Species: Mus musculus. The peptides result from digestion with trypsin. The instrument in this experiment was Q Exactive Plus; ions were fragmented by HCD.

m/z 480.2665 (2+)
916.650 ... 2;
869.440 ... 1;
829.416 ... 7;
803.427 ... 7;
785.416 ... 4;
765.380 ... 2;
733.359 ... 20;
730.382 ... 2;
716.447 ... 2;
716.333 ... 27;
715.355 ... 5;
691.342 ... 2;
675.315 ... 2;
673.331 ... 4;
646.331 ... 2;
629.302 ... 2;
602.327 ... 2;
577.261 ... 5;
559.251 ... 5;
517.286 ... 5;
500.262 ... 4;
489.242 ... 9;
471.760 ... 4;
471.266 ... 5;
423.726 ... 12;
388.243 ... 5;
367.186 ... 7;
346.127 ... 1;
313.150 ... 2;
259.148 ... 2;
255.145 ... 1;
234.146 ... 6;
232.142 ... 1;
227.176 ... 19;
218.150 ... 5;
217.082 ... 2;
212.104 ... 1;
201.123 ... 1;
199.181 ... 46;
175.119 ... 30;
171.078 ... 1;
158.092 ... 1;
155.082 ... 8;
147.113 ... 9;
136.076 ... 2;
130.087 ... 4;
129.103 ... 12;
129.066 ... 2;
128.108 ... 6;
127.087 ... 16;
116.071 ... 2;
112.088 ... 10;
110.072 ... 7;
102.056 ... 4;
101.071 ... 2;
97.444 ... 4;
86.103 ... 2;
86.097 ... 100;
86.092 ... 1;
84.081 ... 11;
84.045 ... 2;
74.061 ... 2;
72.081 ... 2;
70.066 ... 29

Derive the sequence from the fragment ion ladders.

With a charge of 2+, the precursor at m/z 480.2665 amounts to 958.518 Da as a neutral molecule.

y series from the C-terminal end, starting value H2O + H+ (19.018):
y1 175.119: +156.101 = R
y3 388.243: +213.124 = maybe G + R, or N + V; order not shown
y4 517.286: +129.043 = E
y5 646.331: +129.045 = E
y6 733.359: +87.028 = S
Beyond the last y ion, up to the whole peptide (MH+): 226.17 = possibly L/I + L/I

Beginning at a proton (1.007), read the b ions from the N-terminus:
b2 227.176: +226.169 = possibly L/I + L/I
b ion 785.416: +558.240 = a gap that this step does not resolve
Whole peptide (MH+, less water) minus the last b ion: 156.10 = R

So far the sequence reads <226.169>SEE<213.124>R, with masses in place of the unread parts.

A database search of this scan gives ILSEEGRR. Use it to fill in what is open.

IL accounts for the 226.169 gap (calc. 226.168).
GR accounts for the 213.124 gap (calc. 213.123).
Peptide mass: 958.520 Da (calculated).

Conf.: 0.99
Annotated peaks:
84.05  Imm-E-H2O
86.10  Imm-L/I
102.06  Imm-E
112.09  Imm-R-NH3
158.09  y1-NH3
175.12  y1
199.18  a2
201.12  int LS
217.08  int SE
227.18  b2
259.15  y4++
346.13  int SEE
367.19  y6++
388.24  y3
423.73  y7++
471.27  parent-H2O++
471.76  parent-NH3++
500.26  y4-NH3
517.29  y4
646.33  y5
715.36  y6-H2O
716.33  y6-NH3
733.36  y6
785.42  b7
829.42  y7-NH3